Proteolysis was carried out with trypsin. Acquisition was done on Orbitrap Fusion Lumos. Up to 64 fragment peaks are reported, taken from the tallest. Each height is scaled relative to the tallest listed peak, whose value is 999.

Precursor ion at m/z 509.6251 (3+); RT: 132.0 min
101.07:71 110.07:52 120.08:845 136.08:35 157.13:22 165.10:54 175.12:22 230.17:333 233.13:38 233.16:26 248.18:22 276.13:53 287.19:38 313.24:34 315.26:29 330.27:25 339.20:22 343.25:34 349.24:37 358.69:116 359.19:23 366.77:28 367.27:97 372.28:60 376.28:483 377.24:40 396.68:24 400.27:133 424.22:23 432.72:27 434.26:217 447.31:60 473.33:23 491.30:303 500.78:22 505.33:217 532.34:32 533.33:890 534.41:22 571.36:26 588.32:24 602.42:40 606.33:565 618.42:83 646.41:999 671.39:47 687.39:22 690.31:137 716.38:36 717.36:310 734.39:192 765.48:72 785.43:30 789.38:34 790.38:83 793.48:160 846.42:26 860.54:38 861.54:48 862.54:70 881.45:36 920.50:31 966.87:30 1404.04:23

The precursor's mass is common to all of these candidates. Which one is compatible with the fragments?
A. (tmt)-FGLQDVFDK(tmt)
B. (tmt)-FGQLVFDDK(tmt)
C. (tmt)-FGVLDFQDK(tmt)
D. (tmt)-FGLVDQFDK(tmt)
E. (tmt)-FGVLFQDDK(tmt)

Answer: E ((tmt)-FGVLFQDDK(tmt)).

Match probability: 0.99
Peak annotations: 376.28 is y1+ | 491.30 is y2+ | 606.33 is y3+ | 734.39 is y4+ | 881.45 is y5+ | 377.24 is b1+ | 434.26 is b2+ | 533.33 is b3+ | 646.41 is b4+ | 793.48 is b5+ | 588.32 is y3-H2O+ | 716.38 is y4-H2O+ | 717.36 is y4-NH3+ | 358.69 is y4-H2O++ | 432.72 is y5-NH3++ | 349.24 is a1+ | 505.33 is a3+ | 618.42 is a4+ | 765.48 is a5+ | 276.13 is FQ internal | 101.07 is immonium Q | 120.08 is immonium F | 230.17 is cleaved tag